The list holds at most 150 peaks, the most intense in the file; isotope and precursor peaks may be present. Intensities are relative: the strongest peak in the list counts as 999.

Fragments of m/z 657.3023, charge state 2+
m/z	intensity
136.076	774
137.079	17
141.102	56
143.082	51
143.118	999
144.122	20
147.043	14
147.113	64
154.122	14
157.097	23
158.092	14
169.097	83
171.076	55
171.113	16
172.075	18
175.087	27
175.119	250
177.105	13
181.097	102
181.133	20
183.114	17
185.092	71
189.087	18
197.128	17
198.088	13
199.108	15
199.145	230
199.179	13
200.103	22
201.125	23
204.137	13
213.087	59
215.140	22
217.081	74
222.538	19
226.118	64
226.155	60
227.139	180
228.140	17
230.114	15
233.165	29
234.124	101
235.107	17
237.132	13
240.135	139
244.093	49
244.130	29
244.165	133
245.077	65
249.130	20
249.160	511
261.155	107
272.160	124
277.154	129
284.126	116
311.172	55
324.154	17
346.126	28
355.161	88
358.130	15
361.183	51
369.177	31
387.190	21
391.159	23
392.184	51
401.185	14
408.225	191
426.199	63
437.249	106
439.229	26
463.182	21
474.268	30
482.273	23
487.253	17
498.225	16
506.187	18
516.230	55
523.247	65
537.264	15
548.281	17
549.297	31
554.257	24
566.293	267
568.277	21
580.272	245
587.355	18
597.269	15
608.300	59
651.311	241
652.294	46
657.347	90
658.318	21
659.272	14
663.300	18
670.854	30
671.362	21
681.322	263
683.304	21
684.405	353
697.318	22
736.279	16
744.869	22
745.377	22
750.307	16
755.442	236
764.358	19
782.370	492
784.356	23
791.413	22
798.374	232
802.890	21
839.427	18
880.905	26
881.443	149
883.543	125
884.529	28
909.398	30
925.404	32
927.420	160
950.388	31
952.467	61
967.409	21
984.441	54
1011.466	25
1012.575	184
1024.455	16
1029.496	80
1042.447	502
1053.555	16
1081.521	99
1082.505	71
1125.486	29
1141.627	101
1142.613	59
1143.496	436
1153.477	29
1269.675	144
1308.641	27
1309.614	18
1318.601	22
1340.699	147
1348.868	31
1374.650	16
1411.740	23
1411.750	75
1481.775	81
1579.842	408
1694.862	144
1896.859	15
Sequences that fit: {"(cam)-LTDEFAGDFNK": "80%"}
Precursor neutral mass: 1312.590 Da
Peaks accounted for:
m/z 143.118: a1
m/z 144.122: a1 iso1
m/z 147.113: y1
m/z 171.113: b1
m/z 244.093: AGD internal
m/z 244.130: y2-NH3
m/z 244.165: a2
m/z 261.155: y2
m/z 272.160: b2
m/z 346.126: TDE internal
m/z 369.177: b3-H2O
m/z 387.190: b3
m/z 391.159: FAGD internal
m/z 408.225: y3
m/z 463.182: DEFA internal
m/z 516.230: b4
m/z 523.247: y4
m/z 580.272: y5
m/z 651.311: y6
m/z 663.300: b5
m/z 798.374: y7
m/z 927.420: y8
m/z 1042.447: y9
m/z 1125.486: y10-H2O
m/z 1143.496: y10

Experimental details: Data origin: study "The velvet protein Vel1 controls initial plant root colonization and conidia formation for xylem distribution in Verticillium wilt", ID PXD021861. Derived from Verticillium dahliae JR2. Sample conditions: strain: JR2; material: mycelium; medium: potato dextrose medium; time: 72 h growth; extract: GFP-Trap affinity pull-down. Digestion protease: trypsin. The mass spectrometer used for acquisition was Q Exactive HF. Multiply charged fragments may be listed at their singly charged m/z, since the data were charge-deconvoluted.